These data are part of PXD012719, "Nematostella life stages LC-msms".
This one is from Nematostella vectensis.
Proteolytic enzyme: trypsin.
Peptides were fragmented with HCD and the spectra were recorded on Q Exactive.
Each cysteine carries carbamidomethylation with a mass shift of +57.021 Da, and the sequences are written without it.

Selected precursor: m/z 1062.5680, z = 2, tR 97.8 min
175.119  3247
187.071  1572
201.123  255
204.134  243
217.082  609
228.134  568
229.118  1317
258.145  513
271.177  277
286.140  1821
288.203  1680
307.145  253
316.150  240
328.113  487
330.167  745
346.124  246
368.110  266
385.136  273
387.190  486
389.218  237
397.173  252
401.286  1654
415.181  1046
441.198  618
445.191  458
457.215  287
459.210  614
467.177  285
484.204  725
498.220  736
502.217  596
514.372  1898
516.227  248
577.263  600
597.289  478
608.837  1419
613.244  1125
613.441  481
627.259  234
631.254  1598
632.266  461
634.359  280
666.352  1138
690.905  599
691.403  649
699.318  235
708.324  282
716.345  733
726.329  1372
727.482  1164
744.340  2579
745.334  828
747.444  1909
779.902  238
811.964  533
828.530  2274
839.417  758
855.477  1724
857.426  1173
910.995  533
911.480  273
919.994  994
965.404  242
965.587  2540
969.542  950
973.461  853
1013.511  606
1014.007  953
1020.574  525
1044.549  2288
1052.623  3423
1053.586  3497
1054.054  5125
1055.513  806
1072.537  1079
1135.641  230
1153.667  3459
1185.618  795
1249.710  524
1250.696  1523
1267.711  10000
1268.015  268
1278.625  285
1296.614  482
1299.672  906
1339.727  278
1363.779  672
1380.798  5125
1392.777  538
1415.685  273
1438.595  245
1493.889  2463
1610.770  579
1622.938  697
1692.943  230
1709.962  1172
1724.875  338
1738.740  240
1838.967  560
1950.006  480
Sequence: GEVESELINTSHTNVLLLR 0.99
Theoretical neutral mass: 2123.1222 Da; Share of listed intensity explained: 77%; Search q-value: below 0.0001; From protein: Leucine zipper transcription factor-like protein 1 (NEMVEDRAFT_v1g91032, A7RRK9); Residues the ladder does not order: G1-E2
Marked peaks: 175.119 -> y1+; 187.071 -> b2+; 201.123 -> int EV-CO; 217.082 -> int ES; 228.134 -> int IN; 229.118 -> int EV; 258.145 -> a3+; 271.177 -> y2-NH3+; 286.140 -> b3+; 288.203 -> y2+; 316.150 -> int VES; 328.113 -> int ESE-H2O; 330.167 -> int SEL; 346.124 -> int ESE; 387.190 -> a4+; 397.173 -> b4-H2O+; 401.286 -> y3+; 415.181 -> b4+; 445.191 -> int EVES; 459.210 -> int ESEL; 484.204 -> b5-H2O+; 502.217 -> b5+; 514.372 -> y4+; 613.244 -> b6-H2O+; 613.441 -> y5+; 631.254 -> b6+; 634.359 -> y11++; 690.905 -> y12++; 691.403 -> y12++ iso1; 716.345 -> a7+; 726.329 -> b7-H2O+; 727.482 -> y6+; 744.340 -> b7+; 747.444 -> y13++; 811.964 -> y14++; 828.530 -> y7+; 839.417 -> b8-H2O+; 855.477 -> y15++; 857.426 -> b8+; 910.995 -> y16-H2O++; 911.480 -> y16-NH3++; 919.994 -> y16++; 965.587 -> y8+; 969.542 -> y17++; 1052.623 -> y9+; 1054.054 -> precursor-NH3++; 1135.641 -> y10-H2O+; 1153.667 -> y10+; 1249.710 -> y11-H2O+; 1250.696 -> y11-NH3+; 1267.711 -> y11+; 1296.614 -> b12+; 1363.779 -> y12-NH3+; 1380.798 -> y12+; 1493.889 -> y13+; 1610.770 -> b15+; 1622.938 -> y14+; 1692.943 -> y15-NH3+; 1709.962 -> y15+; 1950.006 -> b18+